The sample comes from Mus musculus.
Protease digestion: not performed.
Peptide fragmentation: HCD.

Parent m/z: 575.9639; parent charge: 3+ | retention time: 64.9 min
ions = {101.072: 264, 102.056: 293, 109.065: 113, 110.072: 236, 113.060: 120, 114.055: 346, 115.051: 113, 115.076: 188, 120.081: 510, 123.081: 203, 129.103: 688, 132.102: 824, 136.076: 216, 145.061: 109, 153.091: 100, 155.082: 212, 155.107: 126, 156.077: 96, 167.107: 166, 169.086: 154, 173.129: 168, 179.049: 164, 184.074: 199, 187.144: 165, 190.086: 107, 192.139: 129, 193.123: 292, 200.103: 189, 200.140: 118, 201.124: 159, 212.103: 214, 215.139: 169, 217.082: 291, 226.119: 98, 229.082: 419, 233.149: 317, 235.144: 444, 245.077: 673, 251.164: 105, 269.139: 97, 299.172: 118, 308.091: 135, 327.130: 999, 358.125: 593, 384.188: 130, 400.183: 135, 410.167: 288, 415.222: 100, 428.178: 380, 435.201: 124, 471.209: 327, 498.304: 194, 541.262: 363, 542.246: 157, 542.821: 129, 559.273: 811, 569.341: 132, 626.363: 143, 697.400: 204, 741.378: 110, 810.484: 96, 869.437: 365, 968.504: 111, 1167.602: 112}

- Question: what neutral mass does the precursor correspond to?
  1724.870 Da; that is (m/z − 1.00728) times 3.

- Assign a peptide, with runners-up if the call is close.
  * [+42.0106]-ADEIAKAQVAQPGGDTI | 99%

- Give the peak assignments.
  [(327.130, "int. PGGD"), (132.102, "y1+"), (559.273, "y6+"), (358.125, "b3+"), (229.082, "b2+"), (428.178, "int. PGGDT"), (869.437, "b8+"), (541.262, "y6-H2O+"), (114.055, "b1+"), (471.209, "b4+"), (233.149, "y2+"), (102.056, "E immonium"), (101.072, "Q immonium"), (212.103, "int. PGG"), (215.139, "y2-H2O+"), (542.246, "b5+"), (299.172, "int. AQV"), (1167.602, "b11+"), (968.504, "b9+"), (741.378, "b7+")]

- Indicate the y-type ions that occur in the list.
  y1, y2 and y6.

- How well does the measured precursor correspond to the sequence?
  Error +6.8 ppm vs. calculated m/z 575.9600.

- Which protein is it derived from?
  Adenosine 5'-monophosphoramidase HINT1 (Hint1, P70349), residues 2 to 18.

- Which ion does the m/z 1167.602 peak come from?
  m/z 1167.602 corresponds to b11+, i.e. the first 11 residues (ADEIAKAQVAQ), charge 1+.